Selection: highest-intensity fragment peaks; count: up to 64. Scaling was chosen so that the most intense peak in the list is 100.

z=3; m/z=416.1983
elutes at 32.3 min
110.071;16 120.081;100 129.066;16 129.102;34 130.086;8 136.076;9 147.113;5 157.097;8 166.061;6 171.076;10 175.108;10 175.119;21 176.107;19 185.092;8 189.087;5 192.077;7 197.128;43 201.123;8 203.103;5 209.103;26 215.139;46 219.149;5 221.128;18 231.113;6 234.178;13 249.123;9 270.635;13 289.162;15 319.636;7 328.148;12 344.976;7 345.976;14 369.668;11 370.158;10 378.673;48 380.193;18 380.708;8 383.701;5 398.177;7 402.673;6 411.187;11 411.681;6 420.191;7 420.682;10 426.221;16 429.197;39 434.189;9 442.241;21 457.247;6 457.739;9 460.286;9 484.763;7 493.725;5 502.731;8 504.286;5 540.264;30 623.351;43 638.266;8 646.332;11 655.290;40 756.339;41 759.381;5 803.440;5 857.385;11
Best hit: EIFTTDNHNR, probability 99%
PTMs: none
Formula: C52H79N17O19
Error: -0.6 ppm
Intensity explained: 57%
Backbone bonds with an ion: 8 of 9
From protein: C3a anaphylatoxin chemotactic receptor (C3AR1, Q16581)
Protein positions: 162-171
Residues the ladder does not order: E1-I2
Peak identities: 110.071 is immonium H, 120.081 is immonium F, 175.108 is internal TT-CO, 175.119 is y1, 185.092 is internal TT-H2O, 203.103 is internal TT, 215.139 is a2, 221.128 is internal FT-CO, 231.113 is internal FT-H2O, 249.123 is internal FT, 270.635 is y4^2+, 289.162 is y2, 319.636 is y5-NH3^2+, 328.148 is y5^2+, 369.668 is y6-H2O^2+, 370.158 is y6-NH3^2+, 378.673 is y6^2+, 420.191 is y7-H2O^2+, 420.682 is y7-NH3^2+, 426.221 is y3, 429.197 is y7^2+, 493.725 is y8-H2O^2+, 502.731 is y8^2+, 540.264 is y4, 638.266 is y5-NH3, 655.290 is y5, 756.339 is y6, 857.385 is y7

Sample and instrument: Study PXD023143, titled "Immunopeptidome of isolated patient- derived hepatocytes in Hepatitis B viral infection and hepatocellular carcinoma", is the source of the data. The sample was prepared from Homo sapiens. Recorded for this sample: extract: HLA-I bound peptides (immunoprecipitation). A protease was not used on the sample before the peptides were measured. Acquisition: HCD on Orbitrap Fusion Lumos.